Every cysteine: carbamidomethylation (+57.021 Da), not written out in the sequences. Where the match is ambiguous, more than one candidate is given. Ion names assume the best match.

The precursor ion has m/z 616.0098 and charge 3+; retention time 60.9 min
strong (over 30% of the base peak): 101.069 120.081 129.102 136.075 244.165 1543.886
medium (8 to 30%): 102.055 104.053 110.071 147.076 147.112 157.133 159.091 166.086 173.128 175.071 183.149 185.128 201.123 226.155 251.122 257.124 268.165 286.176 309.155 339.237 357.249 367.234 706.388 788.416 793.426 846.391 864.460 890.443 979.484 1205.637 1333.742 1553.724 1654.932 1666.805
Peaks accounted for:
m/z 101.069: Q immonium
m/z 129.102: y1-H2O
m/z 136.075: Y immonium
m/z 147.076: a2
m/z 147.112: y1
m/z 159.091: W immonium
m/z 175.071: b2
m/z 226.155: y2-H2O
m/z 244.165: y2
m/z 339.237: y3-H2O
m/z 357.249: y3
m/z 706.388: y5
m/z 793.426: y6
m/z 864.460: y7
m/z 979.484: y8
m/z 1205.637: y10
m/z 1333.742: y11
m/z 1543.886: y13
m/z 1654.932: y14-NH3
Peptide: SSQPLKLLDASWYLPK
Match confidence: 99%
PTMs: none
Calculated mass: 1845.0036 Da
Error: +2.1 ppm
Share of listed intensity explained: 62%
Source protein: 3-mercaptopyruvate sulfurtransferase (Mpst, Q99J99)
Precursor neutral mass: 1845.008 Da
Residues the ladder does not order: P4-L5, W12-Y13

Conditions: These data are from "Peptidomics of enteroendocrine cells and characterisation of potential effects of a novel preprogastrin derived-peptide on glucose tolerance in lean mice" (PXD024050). Material from Mus musculus was analysed. Digestion: trypsin. Measurements were performed with Q Exactive as the instrument.